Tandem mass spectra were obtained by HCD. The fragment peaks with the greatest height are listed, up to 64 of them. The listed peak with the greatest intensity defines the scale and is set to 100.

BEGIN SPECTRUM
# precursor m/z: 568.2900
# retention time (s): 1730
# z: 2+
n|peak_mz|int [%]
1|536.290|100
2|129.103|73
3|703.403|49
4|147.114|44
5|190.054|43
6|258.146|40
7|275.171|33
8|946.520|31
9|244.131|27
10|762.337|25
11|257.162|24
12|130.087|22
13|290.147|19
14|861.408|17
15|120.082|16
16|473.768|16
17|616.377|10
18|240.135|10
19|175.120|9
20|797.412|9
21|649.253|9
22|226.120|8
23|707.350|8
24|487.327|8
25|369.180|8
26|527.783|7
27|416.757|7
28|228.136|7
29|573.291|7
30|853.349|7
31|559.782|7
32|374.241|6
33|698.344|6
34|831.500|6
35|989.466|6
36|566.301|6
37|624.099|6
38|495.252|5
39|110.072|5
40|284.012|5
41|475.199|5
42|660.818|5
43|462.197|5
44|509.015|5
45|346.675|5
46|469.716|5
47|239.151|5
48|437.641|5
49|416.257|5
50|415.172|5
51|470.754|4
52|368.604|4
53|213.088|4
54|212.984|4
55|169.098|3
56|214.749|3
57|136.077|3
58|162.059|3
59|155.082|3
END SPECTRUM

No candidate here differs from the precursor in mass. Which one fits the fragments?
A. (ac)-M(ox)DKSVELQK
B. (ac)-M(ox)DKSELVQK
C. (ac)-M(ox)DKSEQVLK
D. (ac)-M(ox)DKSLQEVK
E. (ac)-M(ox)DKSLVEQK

Final answer: B, (ac)-M(ox)DKSELVQK.

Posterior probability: 99%
Explained peaks:
y_1+ 147.114
y_2+ 275.171
y_3+ 374.241
y_4+ 487.327
y_5+ 616.377
y_6+ 703.403
y_7+ 831.500
y_7++ 416.257
y_8+ 946.520
y_8++ 473.768
b_1+ 190.054
b_5+ 649.253
b_6+ 762.337
b_7+ 861.408
b_8+ 989.466
y_1-H2O+ 129.103
y_1-NH3+ 130.087
y_2-H2O+ 257.162
y_2-NH3+ 258.146
b_3-CH4SO+ 369.180
b_3-H2O+ 415.172
b_6-CH4SO+ 698.344
b_7-CH4SO+ 797.412
a_1+ 162.059
prec-CH4SO++ 536.290
prec-NH3++ 559.782
internal VQ 228.136
internal DK 244.131